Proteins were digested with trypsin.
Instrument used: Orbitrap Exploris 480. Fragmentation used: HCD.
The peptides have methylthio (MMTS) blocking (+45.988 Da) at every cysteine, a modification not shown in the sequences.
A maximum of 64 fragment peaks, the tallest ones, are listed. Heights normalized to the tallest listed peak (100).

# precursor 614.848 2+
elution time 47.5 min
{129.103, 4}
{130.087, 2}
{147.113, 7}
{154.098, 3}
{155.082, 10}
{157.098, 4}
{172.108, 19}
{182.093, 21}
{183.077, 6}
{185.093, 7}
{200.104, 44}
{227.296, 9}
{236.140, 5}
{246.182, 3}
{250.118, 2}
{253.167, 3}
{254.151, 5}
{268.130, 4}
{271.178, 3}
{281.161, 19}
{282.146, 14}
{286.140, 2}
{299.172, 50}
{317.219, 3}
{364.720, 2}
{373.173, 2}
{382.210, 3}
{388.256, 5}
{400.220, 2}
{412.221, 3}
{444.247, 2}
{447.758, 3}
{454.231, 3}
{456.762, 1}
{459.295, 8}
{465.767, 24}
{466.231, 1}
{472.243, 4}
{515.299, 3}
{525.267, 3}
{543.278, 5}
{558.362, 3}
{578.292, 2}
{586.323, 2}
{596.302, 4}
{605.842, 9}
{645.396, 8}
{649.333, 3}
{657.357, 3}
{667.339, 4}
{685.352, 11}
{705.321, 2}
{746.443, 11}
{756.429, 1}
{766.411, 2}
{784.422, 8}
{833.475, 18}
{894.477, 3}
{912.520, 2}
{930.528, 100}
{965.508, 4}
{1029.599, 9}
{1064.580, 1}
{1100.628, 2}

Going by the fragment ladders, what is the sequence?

Precursor record: m/z 614.848 | charge 2+ | neutral mass 1227.681 Da.

The y ladder begins at 19.018 (water plus a proton) and is read from the C-terminus:
y1 147.113: +128.095 = K
y2 246.182: +99.069 = V
y3 317.219: +71.037 = A
y4 388.256: +71.037 = A
y5 459.295: +71.039 = A
y6 558.362: +99.067 = V
y7 645.396: +87.034 = S
y8 746.443: +101.047 = T
y9 833.475: +87.032 = S
y10 930.528: +97.053 = P
y11 1029.599: +99.071 = V
y12 1100.628: +71.029 = A
Taking the last y ion from MH+ leaves 128.06 = Q

Reading from the N-terminal end, the b series starts at a proton (1.007):
b2 200.104: +199.097 = a mass that would fit A + Q
b3 299.172: +99.068 = V

The matched sequence, QAVPSTSVAAAVK, has a theoretical mass of 1227.682 Da.

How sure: 99%
Fragment ions:
- y1-H2O, 129.103
- y1-NH3, 130.087
- y1, 147.113
- PS-CO internal, 157.098
- a2, 172.108
- b2-H2O, 182.093
- b2-NH3, 183.077
- PS internal, 185.093
- b2, 200.104
- y2, 246.182
- PST-H2O internal, 268.130
- a3, 271.178
- b3-H2O, 281.161
- b3-NH3, 282.146
- PST internal, 286.140
- b3, 299.172
- y3, 317.219
- y8-H2O^2, 364.720
- PSTS internal, 373.173
- y4, 388.256
- y10-H2O^2, 456.762
- y5, 459.295
- y10^2, 465.767
- b5-NH3, 466.231
- PSTSV internal, 472.243
- y11^2, 515.299
- PSTSVA internal, 543.278
- y6, 558.362
- precursor-H2O^2, 605.842
- y7, 645.396
- y8, 746.443
- y9, 833.475
- b10-H2O, 894.477
- y10-H2O, 912.520
- y10, 930.528
- b11-H2O, 965.508
- y11, 1029.599
- b12-H2O, 1064.580
- y12, 1100.628